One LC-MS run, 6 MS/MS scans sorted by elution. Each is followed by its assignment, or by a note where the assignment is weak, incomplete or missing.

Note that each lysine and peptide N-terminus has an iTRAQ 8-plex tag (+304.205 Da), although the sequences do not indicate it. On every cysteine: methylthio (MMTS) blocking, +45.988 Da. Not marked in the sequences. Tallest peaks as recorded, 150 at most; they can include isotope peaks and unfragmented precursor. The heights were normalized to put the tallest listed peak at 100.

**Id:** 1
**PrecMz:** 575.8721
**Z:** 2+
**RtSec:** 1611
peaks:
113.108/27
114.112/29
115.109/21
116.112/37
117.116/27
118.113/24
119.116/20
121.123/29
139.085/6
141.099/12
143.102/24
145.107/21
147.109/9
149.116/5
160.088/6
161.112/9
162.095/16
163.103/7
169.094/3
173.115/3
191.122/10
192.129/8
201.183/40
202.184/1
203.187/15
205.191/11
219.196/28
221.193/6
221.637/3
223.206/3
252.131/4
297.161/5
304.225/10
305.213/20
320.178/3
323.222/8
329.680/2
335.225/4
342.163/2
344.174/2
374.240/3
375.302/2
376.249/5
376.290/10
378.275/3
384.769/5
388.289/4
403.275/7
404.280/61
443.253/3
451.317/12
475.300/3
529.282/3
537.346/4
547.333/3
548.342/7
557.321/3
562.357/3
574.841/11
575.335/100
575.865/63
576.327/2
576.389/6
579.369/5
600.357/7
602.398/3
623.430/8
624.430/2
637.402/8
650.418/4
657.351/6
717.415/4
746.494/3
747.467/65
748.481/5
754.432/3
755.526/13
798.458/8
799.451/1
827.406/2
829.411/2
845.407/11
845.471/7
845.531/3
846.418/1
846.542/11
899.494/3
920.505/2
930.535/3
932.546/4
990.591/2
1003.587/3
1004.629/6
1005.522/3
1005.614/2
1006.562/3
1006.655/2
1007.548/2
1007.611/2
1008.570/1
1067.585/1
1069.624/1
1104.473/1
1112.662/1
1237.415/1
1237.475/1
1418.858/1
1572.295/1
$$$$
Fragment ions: nothing assigned
Best hit: unknown

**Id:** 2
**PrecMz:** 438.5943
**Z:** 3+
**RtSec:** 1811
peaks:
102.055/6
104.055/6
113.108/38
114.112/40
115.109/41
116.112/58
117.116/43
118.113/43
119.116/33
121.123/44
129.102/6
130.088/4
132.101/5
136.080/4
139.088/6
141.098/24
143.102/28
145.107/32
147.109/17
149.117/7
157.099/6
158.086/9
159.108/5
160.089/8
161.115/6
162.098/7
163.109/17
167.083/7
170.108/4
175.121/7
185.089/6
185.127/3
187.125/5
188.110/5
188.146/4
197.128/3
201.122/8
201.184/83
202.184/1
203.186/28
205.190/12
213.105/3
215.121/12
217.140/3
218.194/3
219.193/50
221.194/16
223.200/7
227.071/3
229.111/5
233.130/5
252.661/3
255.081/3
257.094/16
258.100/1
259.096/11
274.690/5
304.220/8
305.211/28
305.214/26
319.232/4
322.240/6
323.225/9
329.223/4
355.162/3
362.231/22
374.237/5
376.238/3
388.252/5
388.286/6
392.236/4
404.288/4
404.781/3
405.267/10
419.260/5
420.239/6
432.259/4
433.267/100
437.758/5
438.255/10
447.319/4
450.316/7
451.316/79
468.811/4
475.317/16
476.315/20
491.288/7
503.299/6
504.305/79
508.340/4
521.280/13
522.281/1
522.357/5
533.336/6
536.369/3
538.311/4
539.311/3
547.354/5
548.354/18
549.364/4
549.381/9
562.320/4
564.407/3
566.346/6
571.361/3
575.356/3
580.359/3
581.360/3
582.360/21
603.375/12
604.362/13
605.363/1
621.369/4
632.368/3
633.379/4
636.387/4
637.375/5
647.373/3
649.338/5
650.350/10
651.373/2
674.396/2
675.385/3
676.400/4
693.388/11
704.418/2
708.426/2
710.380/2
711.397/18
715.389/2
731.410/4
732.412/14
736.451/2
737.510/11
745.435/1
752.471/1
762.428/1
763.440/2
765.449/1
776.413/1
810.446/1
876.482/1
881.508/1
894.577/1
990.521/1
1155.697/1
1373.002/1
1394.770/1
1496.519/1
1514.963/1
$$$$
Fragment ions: nothing assigned
Best hit: unassigned

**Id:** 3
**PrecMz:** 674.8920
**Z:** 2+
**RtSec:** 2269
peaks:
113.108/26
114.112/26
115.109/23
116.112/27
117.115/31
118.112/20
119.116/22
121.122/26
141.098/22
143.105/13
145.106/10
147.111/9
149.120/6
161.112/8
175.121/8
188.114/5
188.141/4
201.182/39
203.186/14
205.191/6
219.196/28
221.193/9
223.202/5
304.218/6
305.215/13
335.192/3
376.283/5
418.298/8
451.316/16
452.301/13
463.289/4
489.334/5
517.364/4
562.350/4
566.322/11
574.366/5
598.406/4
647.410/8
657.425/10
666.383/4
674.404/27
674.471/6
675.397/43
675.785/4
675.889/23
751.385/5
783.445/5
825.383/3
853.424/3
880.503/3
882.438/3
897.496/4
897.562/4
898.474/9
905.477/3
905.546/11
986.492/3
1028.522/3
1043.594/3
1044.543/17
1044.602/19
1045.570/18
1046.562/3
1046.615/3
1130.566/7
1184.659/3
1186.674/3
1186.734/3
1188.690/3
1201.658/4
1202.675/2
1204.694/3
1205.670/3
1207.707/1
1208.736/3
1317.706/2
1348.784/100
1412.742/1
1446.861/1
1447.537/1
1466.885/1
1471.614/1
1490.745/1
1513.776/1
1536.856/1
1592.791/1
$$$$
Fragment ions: nothing assigned
Best hit: unidentified

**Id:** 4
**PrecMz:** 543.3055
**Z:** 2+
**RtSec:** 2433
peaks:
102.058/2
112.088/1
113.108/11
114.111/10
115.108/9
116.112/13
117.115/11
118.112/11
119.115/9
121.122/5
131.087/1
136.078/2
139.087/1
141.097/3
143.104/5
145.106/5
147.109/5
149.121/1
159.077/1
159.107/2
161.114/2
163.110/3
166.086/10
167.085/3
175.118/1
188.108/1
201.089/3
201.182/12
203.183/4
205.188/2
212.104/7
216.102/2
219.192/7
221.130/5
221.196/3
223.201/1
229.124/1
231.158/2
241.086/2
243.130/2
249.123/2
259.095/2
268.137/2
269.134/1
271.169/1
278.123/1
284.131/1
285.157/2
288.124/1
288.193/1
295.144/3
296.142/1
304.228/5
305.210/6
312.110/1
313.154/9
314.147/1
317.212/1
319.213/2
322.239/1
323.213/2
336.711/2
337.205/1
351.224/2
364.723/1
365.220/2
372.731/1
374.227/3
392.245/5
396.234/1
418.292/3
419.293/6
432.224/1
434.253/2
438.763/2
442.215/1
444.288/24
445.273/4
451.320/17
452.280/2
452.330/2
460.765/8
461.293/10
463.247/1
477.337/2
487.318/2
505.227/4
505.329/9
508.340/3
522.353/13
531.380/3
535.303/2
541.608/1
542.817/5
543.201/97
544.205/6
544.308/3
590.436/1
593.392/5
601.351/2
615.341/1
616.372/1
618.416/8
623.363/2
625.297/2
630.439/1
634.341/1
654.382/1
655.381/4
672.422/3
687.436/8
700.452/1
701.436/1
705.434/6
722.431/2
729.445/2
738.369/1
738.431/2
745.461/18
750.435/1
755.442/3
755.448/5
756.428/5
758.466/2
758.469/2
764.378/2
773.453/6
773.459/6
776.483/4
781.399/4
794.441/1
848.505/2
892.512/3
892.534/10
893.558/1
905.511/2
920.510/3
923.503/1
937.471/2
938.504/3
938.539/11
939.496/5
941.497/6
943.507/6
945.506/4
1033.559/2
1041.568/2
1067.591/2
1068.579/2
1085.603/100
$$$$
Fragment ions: nothing assigned
Best hit: no confident match

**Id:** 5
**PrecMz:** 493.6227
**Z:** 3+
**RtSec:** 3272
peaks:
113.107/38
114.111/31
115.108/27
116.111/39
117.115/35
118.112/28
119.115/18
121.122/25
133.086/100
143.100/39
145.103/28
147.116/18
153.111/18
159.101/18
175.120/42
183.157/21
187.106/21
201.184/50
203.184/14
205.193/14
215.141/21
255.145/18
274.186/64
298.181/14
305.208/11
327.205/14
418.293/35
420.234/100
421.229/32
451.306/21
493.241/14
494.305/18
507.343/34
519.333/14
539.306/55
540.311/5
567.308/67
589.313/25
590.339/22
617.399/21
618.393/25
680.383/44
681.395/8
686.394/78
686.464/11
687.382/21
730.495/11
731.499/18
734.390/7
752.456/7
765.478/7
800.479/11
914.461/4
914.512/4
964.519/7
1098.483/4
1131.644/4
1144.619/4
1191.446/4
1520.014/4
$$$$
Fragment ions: y1 (175.120), y2 (274.186), y6 (686.394), b1 (420.234), b2 (567.308), b3 (680.383), a2 (539.306), reporter (113.107), reporter (114.111), reporter (115.108), reporter (116.111), reporter (117.115), reporter (118.112), reporter (119.115), reporter (121.122), a2 isotope (540.311)
Best hit: DFILPISDVR
Confidence: 0.60

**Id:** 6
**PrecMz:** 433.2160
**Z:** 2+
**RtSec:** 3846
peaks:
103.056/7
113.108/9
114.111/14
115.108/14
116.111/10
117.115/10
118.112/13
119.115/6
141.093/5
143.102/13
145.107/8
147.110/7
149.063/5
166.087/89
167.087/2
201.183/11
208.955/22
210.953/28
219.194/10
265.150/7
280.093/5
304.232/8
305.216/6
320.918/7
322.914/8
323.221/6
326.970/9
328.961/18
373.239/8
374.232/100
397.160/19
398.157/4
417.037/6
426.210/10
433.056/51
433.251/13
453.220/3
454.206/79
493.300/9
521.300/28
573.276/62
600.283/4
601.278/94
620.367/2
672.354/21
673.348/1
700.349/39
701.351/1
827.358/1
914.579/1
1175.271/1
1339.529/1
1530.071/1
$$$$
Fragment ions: nothing assigned
Best hit: unidentified

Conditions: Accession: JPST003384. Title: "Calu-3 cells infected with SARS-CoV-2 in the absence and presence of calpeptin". Origin (species): Homo sapiens. Cell lysate proteins digested and fractionated (apparently cation exchange, CEX fractions); 85 min LC gradient on a TripleTOF 5600. Sample conditions: strain: Calu-3; material: cells. The peptides result from digestion with trypsin. Data acquired on TripleTOF 5600.